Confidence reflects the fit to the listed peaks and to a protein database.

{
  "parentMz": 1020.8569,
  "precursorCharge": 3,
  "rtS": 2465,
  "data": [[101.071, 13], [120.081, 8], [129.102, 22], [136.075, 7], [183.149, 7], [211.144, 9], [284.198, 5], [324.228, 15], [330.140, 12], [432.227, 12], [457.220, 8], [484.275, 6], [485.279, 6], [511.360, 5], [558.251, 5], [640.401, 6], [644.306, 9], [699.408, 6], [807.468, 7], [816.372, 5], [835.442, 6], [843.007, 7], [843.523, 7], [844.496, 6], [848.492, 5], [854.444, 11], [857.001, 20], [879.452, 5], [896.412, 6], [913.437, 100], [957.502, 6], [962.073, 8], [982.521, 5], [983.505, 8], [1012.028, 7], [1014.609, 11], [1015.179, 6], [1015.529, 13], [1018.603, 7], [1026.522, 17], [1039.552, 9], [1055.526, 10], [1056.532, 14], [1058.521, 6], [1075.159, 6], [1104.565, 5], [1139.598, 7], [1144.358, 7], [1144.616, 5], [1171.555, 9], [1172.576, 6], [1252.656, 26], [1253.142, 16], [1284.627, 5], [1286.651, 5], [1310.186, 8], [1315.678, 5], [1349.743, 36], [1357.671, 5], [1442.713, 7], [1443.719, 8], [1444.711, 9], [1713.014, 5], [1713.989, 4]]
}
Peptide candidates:
#1 NSQIDPAGMKEFMKGISMLKPIPDGPMK [90%]
Modified residues: none | Calculated monoisotopic mass: 3059.5316 Da | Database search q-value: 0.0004
Marked peaks: immonium Q 101.07 | immonium F 120.08 | y1-H2O 129.10 | b3 330.14 | y4 432.23 | b5 558.25 | y6 644.31 | y8 854.44 | parent-NH3^3 1015.18 | y20^2 1139.60
Likely co-fragmented peptide: KIVGLEGFGIKITEQVPLIIPPNEQNSK, charge 3, m/z 1021.25; its peaks: b5 511.36 | b6 640.40 | b8 844.50 | y8 913.44 | y9 1026.52 | y12 1349.74

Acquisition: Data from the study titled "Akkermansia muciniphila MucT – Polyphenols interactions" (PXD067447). The sample was prepared from Akkermansia muciniphila ATCC BAA-835. The digestion used trypsin. Fragmentation: HCD; instrument: Orbitrap Exploris 480.